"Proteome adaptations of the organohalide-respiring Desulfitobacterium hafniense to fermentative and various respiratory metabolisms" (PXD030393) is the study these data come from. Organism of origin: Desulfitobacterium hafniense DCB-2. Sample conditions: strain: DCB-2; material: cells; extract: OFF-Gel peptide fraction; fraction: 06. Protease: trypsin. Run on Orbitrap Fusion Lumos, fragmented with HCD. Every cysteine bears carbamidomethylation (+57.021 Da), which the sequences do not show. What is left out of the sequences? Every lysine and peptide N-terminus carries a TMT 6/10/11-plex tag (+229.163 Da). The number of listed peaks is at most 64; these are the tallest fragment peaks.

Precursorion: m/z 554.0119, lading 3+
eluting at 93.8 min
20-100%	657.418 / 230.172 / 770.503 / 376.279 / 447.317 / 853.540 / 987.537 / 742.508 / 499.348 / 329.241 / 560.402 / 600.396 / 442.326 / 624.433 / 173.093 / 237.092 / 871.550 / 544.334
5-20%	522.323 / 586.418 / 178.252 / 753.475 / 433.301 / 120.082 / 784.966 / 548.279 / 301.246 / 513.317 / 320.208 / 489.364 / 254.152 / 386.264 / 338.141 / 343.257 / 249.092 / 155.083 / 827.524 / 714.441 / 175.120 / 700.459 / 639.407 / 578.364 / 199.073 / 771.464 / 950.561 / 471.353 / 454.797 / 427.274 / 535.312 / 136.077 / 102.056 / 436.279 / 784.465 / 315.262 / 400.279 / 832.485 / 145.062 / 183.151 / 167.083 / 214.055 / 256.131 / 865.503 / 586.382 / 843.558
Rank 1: LGGSLGGTDIIAK (confident, 99%)
Modifications: only the fixed ones | Calculated monoisotopic mass: 1658.9973 Da | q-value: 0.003 | Source protein: DUF2179 domain-containing protein (Dhaf_2836, B8FXE1) | Taxon: Desulfitobacterium hafniense
Assignments:
230.172: tag ion
315.262: a1
343.257: b1
376.279: y1
400.279: b2
436.279: y6-H2O²⁺
447.317: y2
544.334: b4
560.402: y3
639.407: b5-H2O
657.418: b5
714.441: b6
770.503: y5-H2O
771.464: b7
871.550: y6-H2O
987.537: b9